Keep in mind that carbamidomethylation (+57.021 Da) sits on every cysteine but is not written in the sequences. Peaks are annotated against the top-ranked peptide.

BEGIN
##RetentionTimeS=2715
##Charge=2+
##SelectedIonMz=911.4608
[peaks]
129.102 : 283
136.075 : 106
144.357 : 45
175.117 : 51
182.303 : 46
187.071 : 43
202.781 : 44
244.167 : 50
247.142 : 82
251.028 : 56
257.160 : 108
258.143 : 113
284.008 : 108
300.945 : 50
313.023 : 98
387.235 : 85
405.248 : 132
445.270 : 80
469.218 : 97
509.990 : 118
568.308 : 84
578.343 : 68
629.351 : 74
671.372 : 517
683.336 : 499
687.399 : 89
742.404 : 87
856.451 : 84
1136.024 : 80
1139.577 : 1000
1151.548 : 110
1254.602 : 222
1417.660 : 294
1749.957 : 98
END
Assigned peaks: 445.270 y4; 671.372 y6 +PE; 742.404 y7 +A; 856.451 y8 +N; 1139.577 y10 +PW; 1254.602 y11 +D; 1417.660 y12 +Y; 405.248 b3 +KYI; 568.308 b4 +Y; 683.336 b5 +D; 1151.548 b9; 129.102 y1-H2O; 257.160 y2-H2O; 258.143 y2-NH3; 387.235 b3-H2O; 187.071 internal-EG; 469.218 internal-PWNA; 136.075 imm. Y
Sequences that fit:
  KYIYDPWNAPEGIQK (near certain)
Modifications: none
Molecular formula: C86H124N20O24
Monoisotopic mass: 1820.9097 Da
Intensity explained: 77%
Bonds covered: 7 of 14
Source protein: Cryptochrome-1 (CRY1, Q16526)
Protein positions: 442-456
Stretches of unproven order: K1-I3, P6-W7, P10-E11, G12-K15

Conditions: The material is from Homo sapiens. The technique used to fragment the peptides was HCD.